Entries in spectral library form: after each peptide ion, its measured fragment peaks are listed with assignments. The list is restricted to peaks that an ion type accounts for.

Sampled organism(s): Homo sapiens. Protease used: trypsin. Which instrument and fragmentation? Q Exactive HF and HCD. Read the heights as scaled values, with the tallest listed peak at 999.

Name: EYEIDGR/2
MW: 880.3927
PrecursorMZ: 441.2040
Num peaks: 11
136.076 999 imm Y
158.093 153 y1-NH3
175.119 655 y1
232.140 687 y2
265.118 586 a2
275.103 99 b2-H2O
293.114 159 b2
347.167 445 y3
460.251 272 y4
571.283 167 y5-H2O
589.297 391 y5
Confidence: 0.99

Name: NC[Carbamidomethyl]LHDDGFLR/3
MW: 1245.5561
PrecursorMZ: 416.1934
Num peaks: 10
110.072 449 imm H
120.081 695 imm F
158.093 224 y1-NH3
175.119 999 y1
288.203 530 y2
430.206 177 y7++
435.272 131 y3
492.295 198 y4
607.320 134 y5
722.347 255 y6
Confidence: 0.99